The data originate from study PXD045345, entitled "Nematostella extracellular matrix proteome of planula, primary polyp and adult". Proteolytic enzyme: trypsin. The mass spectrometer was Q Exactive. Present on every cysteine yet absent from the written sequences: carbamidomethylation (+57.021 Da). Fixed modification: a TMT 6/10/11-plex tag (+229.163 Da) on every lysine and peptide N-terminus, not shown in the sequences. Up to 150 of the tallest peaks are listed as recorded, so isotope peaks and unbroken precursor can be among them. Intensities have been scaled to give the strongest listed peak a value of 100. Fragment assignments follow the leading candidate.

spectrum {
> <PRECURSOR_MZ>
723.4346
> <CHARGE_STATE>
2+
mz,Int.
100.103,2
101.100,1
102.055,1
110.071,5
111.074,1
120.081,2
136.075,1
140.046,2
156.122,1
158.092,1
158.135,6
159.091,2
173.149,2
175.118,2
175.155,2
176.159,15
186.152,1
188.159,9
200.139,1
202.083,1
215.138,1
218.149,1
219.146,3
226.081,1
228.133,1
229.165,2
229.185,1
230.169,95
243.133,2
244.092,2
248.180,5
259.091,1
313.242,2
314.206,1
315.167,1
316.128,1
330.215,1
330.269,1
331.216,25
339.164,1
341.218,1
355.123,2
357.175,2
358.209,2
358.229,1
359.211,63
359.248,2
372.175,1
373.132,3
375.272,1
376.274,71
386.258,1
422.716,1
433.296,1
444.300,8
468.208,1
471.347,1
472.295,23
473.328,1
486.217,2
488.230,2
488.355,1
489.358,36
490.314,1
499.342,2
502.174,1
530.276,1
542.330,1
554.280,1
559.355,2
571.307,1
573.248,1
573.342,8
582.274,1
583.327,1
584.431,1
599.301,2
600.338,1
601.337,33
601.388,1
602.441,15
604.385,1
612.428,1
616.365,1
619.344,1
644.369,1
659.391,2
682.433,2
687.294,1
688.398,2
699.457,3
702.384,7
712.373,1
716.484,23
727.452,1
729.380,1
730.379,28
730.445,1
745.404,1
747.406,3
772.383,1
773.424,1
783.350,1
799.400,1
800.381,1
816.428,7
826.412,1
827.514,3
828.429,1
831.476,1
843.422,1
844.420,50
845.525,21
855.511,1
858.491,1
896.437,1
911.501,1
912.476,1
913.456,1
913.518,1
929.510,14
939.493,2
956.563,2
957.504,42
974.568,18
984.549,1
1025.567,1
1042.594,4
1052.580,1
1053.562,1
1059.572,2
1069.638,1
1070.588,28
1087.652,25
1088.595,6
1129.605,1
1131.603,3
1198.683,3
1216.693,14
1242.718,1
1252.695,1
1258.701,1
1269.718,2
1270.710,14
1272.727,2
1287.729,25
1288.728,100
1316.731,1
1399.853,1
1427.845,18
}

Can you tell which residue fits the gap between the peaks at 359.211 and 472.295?
gap=113.084; residue=leucine or isoleucine (L/I); residue mass=113.084

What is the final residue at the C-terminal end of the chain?
K = lysine.

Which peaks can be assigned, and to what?
mz,ion
376.274,y1 +K
489.358,y2 +L
602.441,y3 +L
716.484,y4 +N
845.525,y5 +E
974.568,y6 +E
1087.652,y7 +L
359.211,b1 +E
472.295,b2 +L
601.337,b3 +E
730.379,b4 +E
844.420,b5 +N
957.504,b6 +L
1070.588,b7 +L
359.248,y1-NH3
471.347,y2-H2O
584.431,y3-H2O
699.457,y4-NH3
827.514,y5-H2O
956.563,y6-H2O
1069.638,y7-H2O
583.327,b3-H2O
712.373,b4-H2O
826.412,b5-H2O
939.493,b6-H2O
1052.580,b7-H2O
1053.562,b7-NH3
331.216,a1
444.300,a2
573.342,a3
702.384,a4
816.428,a5
929.510,a6
1042.594,a7
200.139,internal NL-CO
215.138,internal LE-CO
226.081,internal EN-H2O
228.133,internal NL
243.133,internal LE
244.092,internal EN
259.091,internal EE
339.164,internal ENL-H2O
341.218,internal NLL
355.123,internal EEN-H2O
357.175,internal ENL
372.175,internal LEE
373.132,internal EEN
486.217,internal LEEN
102.055,imm(E)
230.169,whole tag

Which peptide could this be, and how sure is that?
ELEENLLK
ID confidence: 0.99

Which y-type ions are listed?
y1, y2, y3, y4, y5, y6 and y7.

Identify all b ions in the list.
b1, b2, b3, b4, b5, b6 and b7.

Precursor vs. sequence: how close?
We calculate m/z 723.4344, so the error is +0.2 ppm.

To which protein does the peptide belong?
PAT complex subunit CCDC47 (NEMVEDRAFT_v1g203929, A7RYA4), residues 338 to 345.